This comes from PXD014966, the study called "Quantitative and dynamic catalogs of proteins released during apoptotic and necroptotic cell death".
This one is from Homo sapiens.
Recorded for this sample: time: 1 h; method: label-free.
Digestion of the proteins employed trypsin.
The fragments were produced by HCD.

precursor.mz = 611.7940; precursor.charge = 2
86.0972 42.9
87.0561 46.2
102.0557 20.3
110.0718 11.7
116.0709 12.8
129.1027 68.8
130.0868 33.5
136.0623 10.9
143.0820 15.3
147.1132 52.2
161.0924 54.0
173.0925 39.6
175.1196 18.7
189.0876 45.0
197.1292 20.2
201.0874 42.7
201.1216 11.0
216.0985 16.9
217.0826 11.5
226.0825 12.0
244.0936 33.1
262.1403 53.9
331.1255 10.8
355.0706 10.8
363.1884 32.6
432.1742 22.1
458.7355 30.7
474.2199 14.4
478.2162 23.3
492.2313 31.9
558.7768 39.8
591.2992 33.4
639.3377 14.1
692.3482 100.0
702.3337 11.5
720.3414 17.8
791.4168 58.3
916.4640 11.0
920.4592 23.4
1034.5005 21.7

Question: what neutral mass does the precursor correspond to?
In daltons, 1221.573, from (m/z − 1.00728) × 2.

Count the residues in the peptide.
The peptide has 11 residues.

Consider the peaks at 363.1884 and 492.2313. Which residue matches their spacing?
The observed gap, 129.0429, agrees with the residue mass of glutamate (E), 129.0426.

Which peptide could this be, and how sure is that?
TSNEVTVETDK (very high)

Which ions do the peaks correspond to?
87.0561 (Imm-N), 102.0557 (Imm-E), 129.1027 (y(1)-H2O+), 130.0868 (y(1)-NH3+), 147.1132 (y(1)+), 161.0924 (a(2)+), 189.0876 (b(2)+), 216.0985 (int(NE-CO)), 217.0826 (int(TD)), 226.0825 (int(NE-H2O)), 244.0936 (int(NE)), 262.1403 (y(2)+), 331.1255 (int(SNE)), 363.1884 (y(3)+), 432.1742 (b(4)+), 474.2199 (y(4)-H2O+), 492.2313 (y(4)+), 591.2992 (y(5)+), 692.3482 (y(6)+), 791.4168 (y(7)+), 920.4592 (y(8)+), 1034.5005 (y(9)+)

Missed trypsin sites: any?
No, none.